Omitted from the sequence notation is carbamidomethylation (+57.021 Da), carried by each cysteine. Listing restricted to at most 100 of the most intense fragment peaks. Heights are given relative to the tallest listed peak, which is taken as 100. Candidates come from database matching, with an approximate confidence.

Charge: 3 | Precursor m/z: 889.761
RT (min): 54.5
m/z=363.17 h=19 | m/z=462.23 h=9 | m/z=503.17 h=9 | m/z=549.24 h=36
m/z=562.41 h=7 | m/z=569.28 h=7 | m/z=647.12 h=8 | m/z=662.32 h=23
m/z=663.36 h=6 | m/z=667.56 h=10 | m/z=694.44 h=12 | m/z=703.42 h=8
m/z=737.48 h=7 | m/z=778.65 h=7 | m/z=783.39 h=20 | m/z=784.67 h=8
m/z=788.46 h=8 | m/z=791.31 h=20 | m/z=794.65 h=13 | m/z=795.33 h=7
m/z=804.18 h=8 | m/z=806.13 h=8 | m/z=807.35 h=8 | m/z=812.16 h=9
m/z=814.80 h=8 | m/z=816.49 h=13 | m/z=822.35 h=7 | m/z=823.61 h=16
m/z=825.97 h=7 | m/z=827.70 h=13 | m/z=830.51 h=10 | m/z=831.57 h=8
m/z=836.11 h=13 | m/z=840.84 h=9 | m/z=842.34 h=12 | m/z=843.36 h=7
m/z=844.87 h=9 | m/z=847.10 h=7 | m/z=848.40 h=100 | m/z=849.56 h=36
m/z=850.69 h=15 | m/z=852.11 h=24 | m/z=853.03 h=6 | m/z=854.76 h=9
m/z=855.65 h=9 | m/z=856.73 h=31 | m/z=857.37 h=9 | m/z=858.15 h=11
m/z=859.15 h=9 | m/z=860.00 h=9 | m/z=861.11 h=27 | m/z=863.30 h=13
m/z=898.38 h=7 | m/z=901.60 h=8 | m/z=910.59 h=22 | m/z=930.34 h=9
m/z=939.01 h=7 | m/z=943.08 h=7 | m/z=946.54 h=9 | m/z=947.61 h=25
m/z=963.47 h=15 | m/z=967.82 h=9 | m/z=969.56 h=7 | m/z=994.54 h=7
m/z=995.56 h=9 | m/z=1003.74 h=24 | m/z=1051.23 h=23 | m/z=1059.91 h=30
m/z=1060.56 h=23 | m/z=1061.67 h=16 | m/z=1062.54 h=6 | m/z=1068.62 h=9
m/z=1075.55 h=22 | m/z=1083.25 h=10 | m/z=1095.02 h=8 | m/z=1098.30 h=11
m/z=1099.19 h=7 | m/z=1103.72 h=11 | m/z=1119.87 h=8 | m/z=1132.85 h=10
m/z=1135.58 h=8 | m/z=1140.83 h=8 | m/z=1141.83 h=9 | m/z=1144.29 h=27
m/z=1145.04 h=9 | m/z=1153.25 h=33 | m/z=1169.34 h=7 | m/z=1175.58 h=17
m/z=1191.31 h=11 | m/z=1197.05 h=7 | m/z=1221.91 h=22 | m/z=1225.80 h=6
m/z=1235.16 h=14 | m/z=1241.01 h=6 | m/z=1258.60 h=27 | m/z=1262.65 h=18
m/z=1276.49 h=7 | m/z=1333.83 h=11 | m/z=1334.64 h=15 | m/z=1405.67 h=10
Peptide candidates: {"TPRDEAIYECVASNNVGEISVSTR": "99%"}
Modified residues: only the fixed ones; Calculated monoisotopic mass: 2666.2606 Da; Explained intensity: 45%; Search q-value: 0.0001; Order not shown by the fragments: T1-P2, R3-I7, C10-V11, T23-R24
Peak annotations: {"y8": 848.40, "y8 isotope": 849.56, "y5": 549.24, "b21^2+": 1153.25, "b19^2+": 1059.91, "b15^2+": 861.11, "y9": 947.61, "b18^2+": 1003.74, "y6": 662.32, "b9": 1075.55, "b16^2+": 910.59, "y7": 791.31, "b7": 783.39, "y3": 363.17, "y12": 1262.65, "y11": 1175.58, "b11": 1334.64, "y22^2+": 1235.16, "b12-H2O^2+": 694.44, "b20^2+": 1103.72, "b12": 1405.67, "y13^2+": 667.56, "b8": 946.54, "y4": 462.23, "b14^2+": 804.18, "b12^2+": 703.42, "b22^2+": 1197.05, "y17^2+": 943.08, "b17^2+": 939.01, "b18-H2O^2+": 994.54, "y6 isotope": 663.36}

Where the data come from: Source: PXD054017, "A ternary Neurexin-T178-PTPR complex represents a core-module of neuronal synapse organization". The study's record names Mus musculus and Rattus norvegicus. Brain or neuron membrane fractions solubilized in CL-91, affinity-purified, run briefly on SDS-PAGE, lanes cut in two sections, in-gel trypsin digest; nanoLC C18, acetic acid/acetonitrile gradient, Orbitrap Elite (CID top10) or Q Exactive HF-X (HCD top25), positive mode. Sample details: material: brain membrane fraction; treatment: affinity purification with anti-NRX1-3; method: Orbitrap Elite, CID top10. Digested with trypsin. MS2 resolution: low (0.5 m/z tolerance).